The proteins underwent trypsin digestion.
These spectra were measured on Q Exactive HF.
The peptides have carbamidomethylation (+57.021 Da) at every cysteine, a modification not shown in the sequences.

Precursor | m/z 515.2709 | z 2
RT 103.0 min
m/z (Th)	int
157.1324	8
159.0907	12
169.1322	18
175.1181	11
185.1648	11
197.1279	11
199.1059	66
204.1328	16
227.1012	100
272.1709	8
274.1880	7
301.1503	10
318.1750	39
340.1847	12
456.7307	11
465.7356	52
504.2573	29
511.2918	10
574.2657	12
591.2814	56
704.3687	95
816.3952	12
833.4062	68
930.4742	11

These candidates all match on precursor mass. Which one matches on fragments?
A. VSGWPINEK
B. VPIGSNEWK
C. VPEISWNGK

Option: C; peptide: VPEISWNGK. Matched ions (b and y): 2 for A, 4 for B and 9 for C.

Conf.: 99%
Peak annotations: 159.09 imm W; 169.13 a2; 197.13 b2; 199.11 int. PE-CO; 204.13 y2; 227.10 int. PE; 301.15 y3-NH3; 318.18 y3; 340.18 int. PEI; 456.73 y8-H2O 2+; 465.74 y8 2+; 504.26 y4; 574.27 y5-NH3; 591.28 y5; 704.37 y6; 816.40 y7-NH3; 833.41 y7; 930.47 y8